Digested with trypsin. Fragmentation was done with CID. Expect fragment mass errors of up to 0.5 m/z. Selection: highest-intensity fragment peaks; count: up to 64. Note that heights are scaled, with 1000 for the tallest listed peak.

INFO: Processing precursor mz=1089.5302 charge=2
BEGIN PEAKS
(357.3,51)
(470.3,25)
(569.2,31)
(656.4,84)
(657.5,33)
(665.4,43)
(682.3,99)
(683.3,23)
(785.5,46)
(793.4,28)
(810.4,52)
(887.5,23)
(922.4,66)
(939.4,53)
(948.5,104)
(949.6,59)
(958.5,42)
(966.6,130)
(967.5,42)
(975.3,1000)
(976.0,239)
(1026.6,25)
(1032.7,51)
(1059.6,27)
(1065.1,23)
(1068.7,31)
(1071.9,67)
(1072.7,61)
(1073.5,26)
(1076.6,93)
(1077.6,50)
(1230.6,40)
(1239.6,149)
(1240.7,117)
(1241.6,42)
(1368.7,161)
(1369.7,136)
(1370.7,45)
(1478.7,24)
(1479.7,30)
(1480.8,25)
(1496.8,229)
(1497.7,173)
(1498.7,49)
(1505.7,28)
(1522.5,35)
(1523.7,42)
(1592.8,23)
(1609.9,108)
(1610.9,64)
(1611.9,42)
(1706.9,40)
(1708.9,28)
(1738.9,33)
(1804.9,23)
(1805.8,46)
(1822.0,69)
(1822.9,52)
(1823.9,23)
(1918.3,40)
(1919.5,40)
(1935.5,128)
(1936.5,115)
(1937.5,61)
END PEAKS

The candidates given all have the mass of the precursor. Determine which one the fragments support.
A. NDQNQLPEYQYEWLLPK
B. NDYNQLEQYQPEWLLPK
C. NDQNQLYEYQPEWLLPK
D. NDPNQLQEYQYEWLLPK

NDPNQLQEYQYEWLLPK, candidate D.

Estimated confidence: 99%
Fragment assignments: y3 = 357.3, y4 = 470.3, b5 = 569.2, y5 = 656.4, y5 13C = 657.5, b6-17 = 665.4, b6 = 682.3, b6 13C = 683.3, y6 = 785.5, b7-17 = 793.4, b7 = 810.4, b8-17 = 922.4, b8 = 939.4, y7 = 948.5, y7 13C = 949.6, y15^2 = 975.3, y16^2 = 1032.7, y8-17 = 1059.6, y8 = 1076.6, y8 13C = 1077.6, b10 = 1230.6, y9 = 1239.6, y9 13C = 1240.7, y10 = 1368.7, y10 13C = 1369.7, y11-18 = 1478.7, y11-17 = 1479.7, y11-17 13C = 1480.8, y11 = 1496.8, y11 13C = 1497.7, b12-17 = 1505.7, b12 = 1522.5, y12-17 = 1592.8, y12 = 1609.9, y12 13C = 1610.9, b14-17 = 1804.9